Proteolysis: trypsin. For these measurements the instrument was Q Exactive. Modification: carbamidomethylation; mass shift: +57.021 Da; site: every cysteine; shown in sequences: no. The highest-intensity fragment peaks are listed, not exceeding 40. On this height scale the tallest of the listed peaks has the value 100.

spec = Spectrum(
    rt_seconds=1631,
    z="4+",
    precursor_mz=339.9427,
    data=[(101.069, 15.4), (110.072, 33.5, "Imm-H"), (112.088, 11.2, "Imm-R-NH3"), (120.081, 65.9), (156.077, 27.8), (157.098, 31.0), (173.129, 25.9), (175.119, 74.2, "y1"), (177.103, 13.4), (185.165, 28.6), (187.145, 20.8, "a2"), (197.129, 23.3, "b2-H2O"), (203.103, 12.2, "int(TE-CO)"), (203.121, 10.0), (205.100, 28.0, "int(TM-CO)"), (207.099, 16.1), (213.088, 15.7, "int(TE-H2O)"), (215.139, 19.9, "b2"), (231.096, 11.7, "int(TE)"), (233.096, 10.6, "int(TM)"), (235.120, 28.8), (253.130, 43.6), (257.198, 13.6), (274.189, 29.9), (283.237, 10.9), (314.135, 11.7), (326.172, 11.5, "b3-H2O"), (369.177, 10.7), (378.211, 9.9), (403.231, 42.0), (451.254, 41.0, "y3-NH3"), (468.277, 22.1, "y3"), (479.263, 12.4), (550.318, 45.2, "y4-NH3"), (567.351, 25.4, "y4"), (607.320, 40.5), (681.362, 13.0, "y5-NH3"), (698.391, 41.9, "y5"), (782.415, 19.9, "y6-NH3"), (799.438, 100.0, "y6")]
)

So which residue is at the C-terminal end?
The residue is arginine (R).

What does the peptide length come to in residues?
Residues: 11.

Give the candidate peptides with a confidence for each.
LTETITMVHRR
Conf.: 99%